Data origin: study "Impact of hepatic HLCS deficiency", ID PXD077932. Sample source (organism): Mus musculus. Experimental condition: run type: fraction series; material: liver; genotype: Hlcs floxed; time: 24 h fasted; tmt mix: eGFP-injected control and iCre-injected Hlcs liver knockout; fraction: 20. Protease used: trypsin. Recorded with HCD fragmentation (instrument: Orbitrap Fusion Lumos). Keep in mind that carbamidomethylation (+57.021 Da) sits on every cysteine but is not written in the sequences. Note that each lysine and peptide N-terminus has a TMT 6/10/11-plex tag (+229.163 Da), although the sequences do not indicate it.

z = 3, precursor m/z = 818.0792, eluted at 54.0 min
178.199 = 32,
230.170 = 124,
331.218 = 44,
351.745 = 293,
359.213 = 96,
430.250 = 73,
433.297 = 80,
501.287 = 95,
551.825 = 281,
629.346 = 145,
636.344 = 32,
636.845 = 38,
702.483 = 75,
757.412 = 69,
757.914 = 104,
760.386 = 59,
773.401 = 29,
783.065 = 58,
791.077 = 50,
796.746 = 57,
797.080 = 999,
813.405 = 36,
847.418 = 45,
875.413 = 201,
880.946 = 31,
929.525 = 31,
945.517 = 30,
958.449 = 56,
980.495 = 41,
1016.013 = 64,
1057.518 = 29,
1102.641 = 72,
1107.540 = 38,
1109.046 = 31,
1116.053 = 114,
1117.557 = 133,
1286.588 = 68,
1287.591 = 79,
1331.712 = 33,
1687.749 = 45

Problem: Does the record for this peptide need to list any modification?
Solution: Yes, oxidation on M7.

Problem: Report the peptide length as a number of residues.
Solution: The peptide is 18 residues long.

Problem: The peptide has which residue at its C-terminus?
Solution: Lysine, i.e. K.

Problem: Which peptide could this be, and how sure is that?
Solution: EAAQMDM(ox)VNDGVEDLRGK
Probability: 99%

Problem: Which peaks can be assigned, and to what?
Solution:
- intact tag, 230.170
- a1, 331.218
- y4^2+, 351.745
- b1, 359.213
- b2, 430.250
- y2, 433.297
- b3, 501.287
- y8^2+, 551.825
- b4, 629.346
- y4, 702.483
- b5, 760.386
- prec-64^3+, 796.746
- a6, 847.418
- b6, 875.413
- y6-17, 929.525
- b7-64, 958.449
- b8-64, 1057.518
- y8, 1102.641
- b10-64, 1286.588
- b10-64 iso1, 1287.591
- y10, 1331.712

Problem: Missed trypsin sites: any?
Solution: Yes: after R16 (1 in all).

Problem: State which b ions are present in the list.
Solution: b1, b2, b3, b4, b5 and b6.